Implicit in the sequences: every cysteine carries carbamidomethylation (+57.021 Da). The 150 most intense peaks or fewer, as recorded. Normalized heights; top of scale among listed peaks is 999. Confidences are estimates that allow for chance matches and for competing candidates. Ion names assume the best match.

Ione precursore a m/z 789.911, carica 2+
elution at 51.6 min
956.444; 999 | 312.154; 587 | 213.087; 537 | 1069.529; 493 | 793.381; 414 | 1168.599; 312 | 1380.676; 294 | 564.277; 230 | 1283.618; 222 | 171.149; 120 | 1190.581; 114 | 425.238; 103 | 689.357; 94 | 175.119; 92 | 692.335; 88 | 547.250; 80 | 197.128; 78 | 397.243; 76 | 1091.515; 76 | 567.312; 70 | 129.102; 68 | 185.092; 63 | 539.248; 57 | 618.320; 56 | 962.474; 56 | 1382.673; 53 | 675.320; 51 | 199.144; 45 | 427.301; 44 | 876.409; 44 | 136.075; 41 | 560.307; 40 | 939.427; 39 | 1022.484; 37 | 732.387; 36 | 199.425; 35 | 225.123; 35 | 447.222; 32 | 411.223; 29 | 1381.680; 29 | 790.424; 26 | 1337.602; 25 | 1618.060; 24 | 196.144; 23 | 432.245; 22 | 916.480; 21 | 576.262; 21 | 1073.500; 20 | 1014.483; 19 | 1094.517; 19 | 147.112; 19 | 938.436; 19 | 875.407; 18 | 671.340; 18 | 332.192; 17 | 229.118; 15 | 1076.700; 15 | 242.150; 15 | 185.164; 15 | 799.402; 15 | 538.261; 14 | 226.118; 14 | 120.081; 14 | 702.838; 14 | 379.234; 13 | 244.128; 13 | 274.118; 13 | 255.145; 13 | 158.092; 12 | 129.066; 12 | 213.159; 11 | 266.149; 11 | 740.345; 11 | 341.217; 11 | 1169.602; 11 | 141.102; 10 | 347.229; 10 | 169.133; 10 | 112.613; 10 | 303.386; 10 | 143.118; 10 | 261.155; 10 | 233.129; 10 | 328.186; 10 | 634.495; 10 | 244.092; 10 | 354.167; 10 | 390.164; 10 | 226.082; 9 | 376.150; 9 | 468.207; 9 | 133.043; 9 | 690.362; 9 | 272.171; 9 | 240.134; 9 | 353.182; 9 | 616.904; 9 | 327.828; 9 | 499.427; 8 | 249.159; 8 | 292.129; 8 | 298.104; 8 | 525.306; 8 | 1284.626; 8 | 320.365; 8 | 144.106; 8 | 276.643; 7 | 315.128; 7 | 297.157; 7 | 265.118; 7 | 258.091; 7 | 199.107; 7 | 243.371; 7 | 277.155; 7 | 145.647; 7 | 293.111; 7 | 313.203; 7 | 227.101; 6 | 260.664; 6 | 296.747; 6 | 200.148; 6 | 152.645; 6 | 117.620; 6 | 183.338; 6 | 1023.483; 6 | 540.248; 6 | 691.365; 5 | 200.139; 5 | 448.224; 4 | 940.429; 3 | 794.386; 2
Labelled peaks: y(1) +R = 175.12; y(4) +PYE = 564.28; y(5) +Q = 692.34; y(6) +T = 793.38; y(7) +Y = 956.44; y(8) +I = 1069.53; y(9) +V = 1168.60; y(10) +D = 1283.62; y(11) +P = 1380.68; b(2) +VV = 199.14; b(4) +PD = 411.22; y(1)-NH3 = 158.09; y(4)-NH3 = 547.25; y(7)-H2O = 938.44; y(7)-NH3 = 939.43; a(2) = 171.15; int. VP-CO = 169.13; int. PD-CO = 185.09; int. VI-CO = 185.16; int. VP = 197.13; int. PD = 213.09; int. VI = 213.16; int. QP = 226.12; int. IY-CO = 249.16; int. YT = 265.12; int. IY = 277.16; int. YE = 293.11; int. VPD = 312.15; int. DVI = 328.19; int. PYE = 390.16; int. PDVI = 425.24; imm. Y = 136.08; b(2) M+1 = 200.15; y(6) M+1 = 794.39; y(7)-NH3 M+1 = 940.43; y(9) M+1 = 1169.60; y(10) M+1 = 1284.63; y(11) M+1 = 1381.68
Rank 1: VVPDVIYTQPYER
Reliability: 0.99
Modified residues: none | Backbone bonds with an ion: 9 of 12 | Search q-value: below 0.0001
Another precursor seems to contribute: AKSEYEDLLQCNNLASSATPR [z=3] - b(2) = 200.14; y(2) = 272.17; y(6) = 618.32; y(7) = 689.36; y(9) = 916.48; b(11) = 1337.60

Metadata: Origin (species): Schistosoma mansoni. Experimental condition: material: esophageal fragment of adult worm; time: adult, 45 days after mouse infection. Digestion of the proteins employed trypsin. Measured on Q Exactive HF.